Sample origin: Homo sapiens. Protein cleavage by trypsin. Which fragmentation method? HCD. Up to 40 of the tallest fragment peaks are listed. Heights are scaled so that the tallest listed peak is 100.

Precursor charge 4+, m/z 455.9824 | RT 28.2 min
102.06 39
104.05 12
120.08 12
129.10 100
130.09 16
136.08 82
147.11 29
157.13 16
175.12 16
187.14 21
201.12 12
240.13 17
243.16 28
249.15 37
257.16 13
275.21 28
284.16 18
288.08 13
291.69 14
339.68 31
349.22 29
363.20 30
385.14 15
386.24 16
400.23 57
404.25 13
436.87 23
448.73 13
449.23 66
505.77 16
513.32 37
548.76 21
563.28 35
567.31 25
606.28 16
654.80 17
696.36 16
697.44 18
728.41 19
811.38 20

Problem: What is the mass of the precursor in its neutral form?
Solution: 1819.900 Da [(m/z − 1.00728) × 4].

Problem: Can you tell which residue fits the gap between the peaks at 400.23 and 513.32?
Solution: The two peaks differ by 113.09; this matches leucine or isoleucine (L/I), residue mass 113.08.

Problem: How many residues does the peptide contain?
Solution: 15 amino acid residues.

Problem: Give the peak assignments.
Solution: 147.11 [y1 +K], 275.21 [y2 +K], 404.25 [y3 +E], 567.31 [y4 +Y], 284.16 [y4 2+], 696.36 [y5 +E], 811.38 [y6 +D], 548.76 [y9 2+ +GDI], 606.28 [y10 2+ +N(deam)], 654.80 [y11 2+ +P], 436.87 [y11 3+], 400.23 [b3 +RKD], 513.32 [b4 +L], 257.16 [b4 2+], 363.20 [b6 2+ +PN(deam)], 449.23 [b8 2+ +GD], 505.77 [b9 2+ +I], 563.28 [b10 2+ +D], 129.10 [y1-H2O], 130.09 [y1-NH3], 386.24 [y3-H2O], 339.68 [y5-H2O 2+], 288.08 [internal N(deam)GD], 385.14 [internal PN(deam)GD], 102.06 [imm E], 136.08 [imm Y]

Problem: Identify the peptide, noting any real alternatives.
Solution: RKDLPN(deam)GDIDEYEKK
How sure: confident, 99%
Competing matches: none found

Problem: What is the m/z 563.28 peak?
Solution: m/z 563.28 is b10 2+: the first 10 residues (RKDLPNGDID), charge 2+.